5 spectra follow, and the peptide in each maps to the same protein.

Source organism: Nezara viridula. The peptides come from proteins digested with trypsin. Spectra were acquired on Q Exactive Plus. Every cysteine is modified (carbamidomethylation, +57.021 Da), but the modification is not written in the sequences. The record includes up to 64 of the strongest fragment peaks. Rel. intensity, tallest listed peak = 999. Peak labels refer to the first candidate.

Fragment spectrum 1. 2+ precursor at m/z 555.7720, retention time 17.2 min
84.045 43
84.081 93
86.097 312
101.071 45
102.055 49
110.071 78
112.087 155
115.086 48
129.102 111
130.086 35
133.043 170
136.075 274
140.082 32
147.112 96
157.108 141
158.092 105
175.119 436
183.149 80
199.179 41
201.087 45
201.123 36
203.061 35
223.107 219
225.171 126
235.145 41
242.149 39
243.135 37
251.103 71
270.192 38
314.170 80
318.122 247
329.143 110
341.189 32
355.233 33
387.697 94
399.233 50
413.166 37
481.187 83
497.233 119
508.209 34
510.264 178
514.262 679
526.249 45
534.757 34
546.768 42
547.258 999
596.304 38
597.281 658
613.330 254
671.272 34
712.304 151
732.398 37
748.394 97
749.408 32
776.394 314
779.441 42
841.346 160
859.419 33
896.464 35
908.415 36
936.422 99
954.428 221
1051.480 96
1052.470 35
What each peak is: y1 (175.119), y4 (597.281), y5 (712.304), y6 (841.346), y7 (954.428), b2 (270.192), b3 (399.233), b4 (514.262), b5 (613.330), b6 (776.394), b7 (936.422), y1-H2O (157.108), y1-NH3 (158.092), y2-NH3 (318.122), y3-NH3 (481.187), b4-NH3 (497.233), b5-NH3 (596.304), a6 (748.394), precursor-H2O++ (546.768), precursor-NH3++ (547.258), LE internal (243.135), imm. E-H2O (84.045), imm. L/I (86.097), imm. E (102.055), imm. R-NH3 (112.087), imm. C(cam) (133.043), imm. Y (136.075)
Best candidate: RLEDVYCR (0.99)

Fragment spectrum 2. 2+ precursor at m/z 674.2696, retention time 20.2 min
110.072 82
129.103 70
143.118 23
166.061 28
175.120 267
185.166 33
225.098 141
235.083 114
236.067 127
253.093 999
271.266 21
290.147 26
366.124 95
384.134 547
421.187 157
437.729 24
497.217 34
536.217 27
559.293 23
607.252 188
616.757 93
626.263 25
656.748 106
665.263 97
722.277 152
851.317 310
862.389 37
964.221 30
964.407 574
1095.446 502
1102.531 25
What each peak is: y1 (175.120), y2 (290.147), y3 (421.187), y4 (536.217), y5 (607.252), y6 (722.277), y7 (851.317), y8 (964.407), y9 (1095.446), y10++ (616.757), b2 (253.093), b3 (384.134), b4 (497.217), b5 (626.263), b2-H2O (235.083), b3-H2O (366.124), a2 (225.098), precursor-H2O++ (665.263), imm. H (110.072)
Best candidate: DHMLEDADMDR (0.99)

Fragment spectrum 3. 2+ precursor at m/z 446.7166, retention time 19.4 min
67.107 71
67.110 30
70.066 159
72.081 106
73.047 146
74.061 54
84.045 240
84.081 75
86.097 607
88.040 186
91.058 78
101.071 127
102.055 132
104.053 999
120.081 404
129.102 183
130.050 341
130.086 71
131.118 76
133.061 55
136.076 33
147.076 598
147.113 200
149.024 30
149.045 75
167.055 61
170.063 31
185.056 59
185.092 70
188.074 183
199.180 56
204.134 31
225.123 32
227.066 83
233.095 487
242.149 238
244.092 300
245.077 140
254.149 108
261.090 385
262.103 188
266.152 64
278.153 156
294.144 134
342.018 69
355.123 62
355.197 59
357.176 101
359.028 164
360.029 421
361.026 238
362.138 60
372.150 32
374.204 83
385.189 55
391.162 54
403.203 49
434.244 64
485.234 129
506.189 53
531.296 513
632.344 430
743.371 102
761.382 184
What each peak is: y1 (147.113), y2 (278.153), y4 (434.244), y5 (531.296), y5++ (266.152), y6 (632.344), y7 (761.382), b2 (261.090), b3 (362.138), y1-H2O (129.102), y1-NH3 (130.086), y7-H2O (743.371), a2 (233.095), PGV internal (254.149), TPGV internal (355.197), PGVM internal (385.189), imm. P (70.066), imm. V (72.081), imm. T (74.061), imm. E-H2O (84.045), imm. K-NH3 (84.081), imm. E (102.055), imm. M (104.053)
Best candidate: METPGVMK (0.99)

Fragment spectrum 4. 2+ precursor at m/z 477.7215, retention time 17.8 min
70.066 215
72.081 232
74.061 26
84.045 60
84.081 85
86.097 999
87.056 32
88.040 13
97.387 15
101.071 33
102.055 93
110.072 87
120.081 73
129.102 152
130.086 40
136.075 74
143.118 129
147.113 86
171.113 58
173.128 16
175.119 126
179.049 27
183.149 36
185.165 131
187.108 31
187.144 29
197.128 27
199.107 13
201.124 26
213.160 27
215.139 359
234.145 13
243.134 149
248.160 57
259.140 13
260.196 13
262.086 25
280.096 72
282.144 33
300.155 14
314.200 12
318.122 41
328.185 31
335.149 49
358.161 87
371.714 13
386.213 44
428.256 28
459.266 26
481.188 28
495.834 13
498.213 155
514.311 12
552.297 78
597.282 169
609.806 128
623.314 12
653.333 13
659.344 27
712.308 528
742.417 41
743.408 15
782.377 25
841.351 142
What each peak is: y1 (175.119), y2 (335.149), y3 (498.213), y4 (597.282), y5 (712.308), y6 (841.351), b2 (243.134), b3 (358.161), y2-NH3 (318.122), y3-NH3 (481.188), a2 (215.139), imm. V (72.081), imm. E-H2O (84.045), imm. L/I (86.097), imm. D (88.040), imm. E (102.055), imm. Y (136.075)
Best candidate: LEDVYCR (0.99)

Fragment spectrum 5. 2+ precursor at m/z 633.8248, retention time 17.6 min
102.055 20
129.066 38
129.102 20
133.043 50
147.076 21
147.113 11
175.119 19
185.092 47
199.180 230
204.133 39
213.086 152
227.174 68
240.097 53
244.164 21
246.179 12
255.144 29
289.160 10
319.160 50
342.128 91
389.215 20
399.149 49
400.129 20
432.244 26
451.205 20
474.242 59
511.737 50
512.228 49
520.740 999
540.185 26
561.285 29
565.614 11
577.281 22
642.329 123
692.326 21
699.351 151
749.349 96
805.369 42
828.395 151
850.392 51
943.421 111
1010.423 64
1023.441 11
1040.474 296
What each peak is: y1 (175.119), y2 (289.160), y4 (474.242), y6 (642.329), y7 (699.351), y8 (828.395), y9 (943.421), y10 (1040.474), y10++ (520.740), y11++ (577.281), b2 (227.174), y10-NH3 (1023.441), y10-H2O++ (511.737), y10-NH3++ (512.228), a2 (199.180), AG internal (129.066), PD-CO internal (185.092), PD internal (213.086), PDE internal (342.128), PDEG internal (399.149), imm. E (102.055)
Best candidate: IIPDEGPAGQNR (0.99)

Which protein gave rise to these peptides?
2-oxoglutarate dehydrogenase complex component E1 (NEZAVI_LOCUS188, A0A9P0DYT7).

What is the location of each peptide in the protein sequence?
DHMLEDADMDR (192-202), RLEDVYCR (227-234), LEDVYCR (228-234), METPGVMK (256-263), IIPDEGPAGQNR (899-910).

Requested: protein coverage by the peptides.
Coverage: 39 of 1035 residues, 4%.